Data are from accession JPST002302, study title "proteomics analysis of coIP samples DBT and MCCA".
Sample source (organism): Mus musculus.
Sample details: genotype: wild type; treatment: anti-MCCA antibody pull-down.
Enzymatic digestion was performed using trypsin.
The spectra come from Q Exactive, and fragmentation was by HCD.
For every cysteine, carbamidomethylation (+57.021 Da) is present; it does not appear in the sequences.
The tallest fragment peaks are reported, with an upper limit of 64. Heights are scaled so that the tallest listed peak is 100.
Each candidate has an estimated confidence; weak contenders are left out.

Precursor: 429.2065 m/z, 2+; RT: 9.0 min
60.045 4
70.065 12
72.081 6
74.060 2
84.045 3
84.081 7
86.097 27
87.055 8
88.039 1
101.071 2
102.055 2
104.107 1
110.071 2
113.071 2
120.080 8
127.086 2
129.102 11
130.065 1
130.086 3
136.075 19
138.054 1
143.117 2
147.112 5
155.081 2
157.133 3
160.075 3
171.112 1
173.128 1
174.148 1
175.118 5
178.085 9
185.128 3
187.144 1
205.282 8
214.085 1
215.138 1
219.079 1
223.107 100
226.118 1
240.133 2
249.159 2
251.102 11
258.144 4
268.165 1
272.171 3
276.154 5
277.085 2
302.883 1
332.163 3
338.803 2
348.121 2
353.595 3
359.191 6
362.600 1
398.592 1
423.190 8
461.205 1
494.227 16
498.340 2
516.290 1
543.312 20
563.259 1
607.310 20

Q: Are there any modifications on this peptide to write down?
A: Yes. Present: oxidation on M5.

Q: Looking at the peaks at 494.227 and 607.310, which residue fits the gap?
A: The spacing comes out at 113.083. That corresponds to leucine or isoleucine (L/I), residue mass 113.084.

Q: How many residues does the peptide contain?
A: Residue count: 7.

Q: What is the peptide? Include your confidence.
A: SYLAM(+15.99)EK - 99%

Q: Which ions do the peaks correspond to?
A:
y1 +K: 147.112
y2 +E: 276.154
y3 +M(+15.99): 423.190
y4 +A: 494.227
y5 +L: 607.310
b2 +SY: 251.102
y1-H2O: 129.102
y1-NH3: 130.086
y2-H2O: 258.144
y3-CH4SO: 359.191
y5-CH4SO: 543.312
a1: 60.045
a2: 223.107
int LA-CO: 157.133
int LA: 185.128
int AM(+15.99): 219.079
int M(+15.99)E: 277.085
int LAM(+15.99): 332.163
int AM(+15.99)E: 348.121
int LAM(+15.99)E: 461.205
imm(E-H2O): 84.045
imm(K-NH3): 84.081
imm(L/I): 86.097
imm(E): 102.055
imm(Y): 136.075

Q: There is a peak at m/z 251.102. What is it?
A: At m/z 251.102 the ion is b2, which denotes the first 2 residues (SY), charge 1+.

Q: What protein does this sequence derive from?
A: Methylcrotonoyl-CoA carboxylase subunit alpha, mitochondrial (Mccc1, Q99MR8), residues 102 to 108.